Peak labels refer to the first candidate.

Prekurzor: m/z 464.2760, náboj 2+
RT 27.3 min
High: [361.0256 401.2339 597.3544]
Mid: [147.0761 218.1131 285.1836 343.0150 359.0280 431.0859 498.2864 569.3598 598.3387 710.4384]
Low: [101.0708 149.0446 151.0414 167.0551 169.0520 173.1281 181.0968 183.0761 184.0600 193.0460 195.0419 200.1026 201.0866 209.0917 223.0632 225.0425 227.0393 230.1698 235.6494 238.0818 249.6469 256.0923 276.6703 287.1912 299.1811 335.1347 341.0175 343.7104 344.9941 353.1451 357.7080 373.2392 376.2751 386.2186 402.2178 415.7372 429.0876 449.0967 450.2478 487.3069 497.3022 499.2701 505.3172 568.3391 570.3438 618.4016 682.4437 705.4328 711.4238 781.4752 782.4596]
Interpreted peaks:
Q immonium	101.07
y1	147.08
y2-H2O	200.10
y2-NH3	201.09
y2	218.11
tag ion	230.17
b1	287.19
a2	373.24
b2	401.23
b3	498.29
a4	569.36
b4	597.35
a5	682.44
b5	710.44
b6	781.48
Best match: (+229.16)-GNPVIAQ (0.98)
Intensity explained: 48%
Backbone bonds with an ion: 6 of 6
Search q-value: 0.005
From protein: Isoform 2 of Sarcalumenin (Srl, Q7TQ48-1)
Location: 450-456
Observed mass: 926.537 Da
Cleavage: one end was not made by the enzyme
Order not fixed by the main ion series: none

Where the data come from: Taxon: Mus musculus. Experimental condition: strain: C57BL/6J; material: quadriceps muscle; extract: TiO2 phosphopeptide enrichment (acetyl-lysine flow-through); sex: female; mixed groups: young, aged, aged + Corylin, pooled reference. The digesting enzyme was trypsin. The mass spectrometer was Orbitrap Fusion Lumos.